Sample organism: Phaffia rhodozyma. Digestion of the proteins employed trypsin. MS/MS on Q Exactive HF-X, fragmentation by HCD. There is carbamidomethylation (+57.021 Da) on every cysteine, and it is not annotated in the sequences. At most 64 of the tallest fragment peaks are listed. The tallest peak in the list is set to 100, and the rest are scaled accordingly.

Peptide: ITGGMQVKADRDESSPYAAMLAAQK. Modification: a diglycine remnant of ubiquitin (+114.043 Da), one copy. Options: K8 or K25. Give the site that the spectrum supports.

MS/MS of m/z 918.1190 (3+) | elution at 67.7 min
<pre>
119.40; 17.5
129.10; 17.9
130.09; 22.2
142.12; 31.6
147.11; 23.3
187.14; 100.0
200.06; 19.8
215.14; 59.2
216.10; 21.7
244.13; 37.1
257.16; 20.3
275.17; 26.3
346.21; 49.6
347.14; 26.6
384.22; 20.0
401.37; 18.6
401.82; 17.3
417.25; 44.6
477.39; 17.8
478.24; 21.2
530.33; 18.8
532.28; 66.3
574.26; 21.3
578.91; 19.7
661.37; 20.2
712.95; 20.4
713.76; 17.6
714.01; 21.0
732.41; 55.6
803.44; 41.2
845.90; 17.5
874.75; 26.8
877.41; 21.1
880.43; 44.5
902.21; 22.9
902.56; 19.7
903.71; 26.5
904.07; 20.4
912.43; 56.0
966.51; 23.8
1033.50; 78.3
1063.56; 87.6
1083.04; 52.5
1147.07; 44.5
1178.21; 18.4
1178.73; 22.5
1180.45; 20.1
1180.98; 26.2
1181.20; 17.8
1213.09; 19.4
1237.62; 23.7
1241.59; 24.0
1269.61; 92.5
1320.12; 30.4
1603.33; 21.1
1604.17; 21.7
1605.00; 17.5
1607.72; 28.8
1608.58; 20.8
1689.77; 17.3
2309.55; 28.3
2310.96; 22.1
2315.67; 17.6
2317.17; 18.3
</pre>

y10^2+ at 532.28, y7 at 732.41 and y10 at 1063.56 will fit K8 but will not fit K25. Result: site K8, ITGGMQVK[GG]ADRDESSPYAAMLAAQK.

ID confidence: 0.99
Peak labels: 147.11 (y1), 275.17 (y2), 346.21 (y3), 417.25 (y4), 530.33 (y5), 661.37 (y6), 732.41 (y7), 803.44 (y8), 966.51 (y9), 1063.56 (y10), 532.28 (y10^2+), 1237.62 (y12), 912.43 (y17^2+), 1033.50 (y18^2+), 1083.04 (y19^2+), 1147.07 (y20^2+), 1269.61 (y23^2+), 1320.12 (y24^2+), 880.43 (y24^3+), 215.14 (b2), 1689.77 (b15), 129.10 (y1-H2O), 130.09 (y1-NH3), 257.16 (y2-H2O), 187.14 (a2), 216.10 (internal TGG), 347.14 (internal TGGM), 384.22 (internal LAAQ)